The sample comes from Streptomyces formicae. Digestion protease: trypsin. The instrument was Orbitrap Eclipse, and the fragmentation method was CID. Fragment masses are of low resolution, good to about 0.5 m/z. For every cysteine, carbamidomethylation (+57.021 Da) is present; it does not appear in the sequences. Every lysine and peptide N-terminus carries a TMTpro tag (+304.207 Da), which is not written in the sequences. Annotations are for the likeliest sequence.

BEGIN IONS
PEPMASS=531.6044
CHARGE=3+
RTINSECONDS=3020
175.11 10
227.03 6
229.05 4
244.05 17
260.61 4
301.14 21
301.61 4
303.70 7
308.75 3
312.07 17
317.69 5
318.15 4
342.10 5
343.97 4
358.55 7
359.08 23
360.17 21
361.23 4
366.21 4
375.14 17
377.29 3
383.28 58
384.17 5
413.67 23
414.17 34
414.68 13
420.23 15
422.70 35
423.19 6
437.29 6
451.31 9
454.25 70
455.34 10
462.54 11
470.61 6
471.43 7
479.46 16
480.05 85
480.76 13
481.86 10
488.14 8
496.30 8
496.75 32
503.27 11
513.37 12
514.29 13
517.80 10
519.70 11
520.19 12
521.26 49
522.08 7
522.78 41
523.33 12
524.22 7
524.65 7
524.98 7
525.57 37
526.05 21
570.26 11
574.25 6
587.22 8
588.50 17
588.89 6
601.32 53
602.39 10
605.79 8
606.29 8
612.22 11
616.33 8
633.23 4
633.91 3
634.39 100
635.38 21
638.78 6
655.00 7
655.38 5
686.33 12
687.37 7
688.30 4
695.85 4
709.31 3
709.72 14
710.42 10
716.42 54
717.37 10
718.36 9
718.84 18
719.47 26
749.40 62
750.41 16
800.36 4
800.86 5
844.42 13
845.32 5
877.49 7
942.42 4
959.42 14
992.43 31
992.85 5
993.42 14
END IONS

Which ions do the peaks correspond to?
175.11: y1
301.14: y5^2+
312.07: y2
366.21: y3-NH3
383.28: y3
384.17: y3 13C
420.23: b1
422.70: y7^2+
454.25: y4
455.34: y4 13C
480.05: y8^2+
496.75: b6^2+
503.27: b2-H2O
521.26: b2
522.08: b2 13C
525.57: prec-H2O^3+
570.26: b7^2+
587.22: y10^2+
601.32: y5
602.39: y5 13C
605.79: b8^2+
616.33: b3-H2O
634.39: b3
635.38: b3 13C
716.42: y6
717.37: y6 13C
749.40: b4
750.41: b4 13C
844.42: y7
845.32: y7 13C
877.49: b5
942.42: y8-NH3
959.42: y8
992.43: b6

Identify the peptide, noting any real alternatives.
DTIDQDFAAHR
Chance of being right: 99%

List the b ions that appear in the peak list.
b1, b2, b3, b4, b5, b6, b7 and b8.

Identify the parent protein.
DNA 3'-5' helicase (KY5_3639c, A0A291QB03), residues 514 to 524; number of other genes with the same peptide: 1.

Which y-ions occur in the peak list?
y1, y2, y3, y4, y5, y6, y7, y8 and y10.

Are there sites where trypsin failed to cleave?
Missed cleavages: none.